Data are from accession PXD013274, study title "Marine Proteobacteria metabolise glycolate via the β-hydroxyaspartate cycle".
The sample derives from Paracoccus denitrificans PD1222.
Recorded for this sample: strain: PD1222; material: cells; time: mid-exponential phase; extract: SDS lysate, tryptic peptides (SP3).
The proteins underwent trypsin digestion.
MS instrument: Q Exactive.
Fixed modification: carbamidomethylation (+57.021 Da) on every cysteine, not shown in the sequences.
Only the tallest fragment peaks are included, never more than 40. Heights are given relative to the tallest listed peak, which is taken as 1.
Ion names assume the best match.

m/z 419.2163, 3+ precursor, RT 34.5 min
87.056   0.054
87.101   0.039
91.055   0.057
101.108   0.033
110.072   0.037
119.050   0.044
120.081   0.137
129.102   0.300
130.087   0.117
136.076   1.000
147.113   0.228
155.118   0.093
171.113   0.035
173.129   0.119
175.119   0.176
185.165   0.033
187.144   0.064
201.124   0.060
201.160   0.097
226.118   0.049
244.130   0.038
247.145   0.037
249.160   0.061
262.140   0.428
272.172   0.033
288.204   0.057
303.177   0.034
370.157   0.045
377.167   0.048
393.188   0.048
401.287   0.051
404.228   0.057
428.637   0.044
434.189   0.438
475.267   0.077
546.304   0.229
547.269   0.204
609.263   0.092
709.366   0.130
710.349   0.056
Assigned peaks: 147.113 = y1 +K, 262.140 = y2 +D, 377.167 = y3 +D, 434.189 = y4 +G, 547.269 = y5 +L, 404.228 = b3 +KQF, 475.267 = b4 +A, 546.304 = b5 +A, 709.366 = b6 +Y, 129.102 = y1-H2O, 130.087 = y1-NH3, 244.130 = y2-H2O, 101.108 = a1, 171.113 = int LG, 120.081 = immonium F, 136.076 = immonium Y
Peptide matches: {"KQFAAYLGDDK": "99%"}
Calculated monoisotopic mass: 1254.6245 Da | Explained intensity: 70% | Bonds covered: 8 of 10 | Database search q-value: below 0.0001 | Protein match: S-formylglutathione hydrolase (fghA, A1AXZ2) | Protein positions: 187-197 | Species: Paracoccus denitrificans | Residues the ladder does not order: K1-F3